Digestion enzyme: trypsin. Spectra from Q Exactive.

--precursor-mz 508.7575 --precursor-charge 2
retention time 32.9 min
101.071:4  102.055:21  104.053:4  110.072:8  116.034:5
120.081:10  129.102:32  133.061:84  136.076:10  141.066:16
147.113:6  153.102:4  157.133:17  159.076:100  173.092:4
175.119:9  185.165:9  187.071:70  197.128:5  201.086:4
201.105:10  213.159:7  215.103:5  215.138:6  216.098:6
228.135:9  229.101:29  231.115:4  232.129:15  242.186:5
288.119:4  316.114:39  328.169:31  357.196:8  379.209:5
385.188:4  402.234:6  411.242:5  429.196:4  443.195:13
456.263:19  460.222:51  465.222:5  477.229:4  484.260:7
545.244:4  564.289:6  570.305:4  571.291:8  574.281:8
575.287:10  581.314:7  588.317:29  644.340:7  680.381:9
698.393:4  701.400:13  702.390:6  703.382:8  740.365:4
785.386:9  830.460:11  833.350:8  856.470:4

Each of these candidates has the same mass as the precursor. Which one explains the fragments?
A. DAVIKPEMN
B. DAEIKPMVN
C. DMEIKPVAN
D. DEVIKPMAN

B - DAEIKPMVN. Matching b and y ions: 3 for A, 9 for B, 1 for C and 1 for D.

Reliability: confident, 99%
Matched peaks: a2 = 159.076, y1 = 133.061, b2 = 187.071, y4 = 460.222, b3 = 316.114, int(PMV) = 328.169, int(PM) = 229.101, y5 = 588.317, immonium E = 102.055, int(KPMV) = 456.263, y2 = 232.129, y6 = 701.400, y4-NH3 = 443.195, int(PM-CO) = 201.105, b7 = 785.386, int(KPM) = 357.196, y5-NH3 = 571.291, int(IK) = 242.186, y1-NH3 = 116.034, y2-NH3 = 215.103, b4 = 429.196, int(AE-CO) = 173.092, a3 = 288.119, int(AE) = 201.086, int(MV) = 231.115, immonium M = 104.053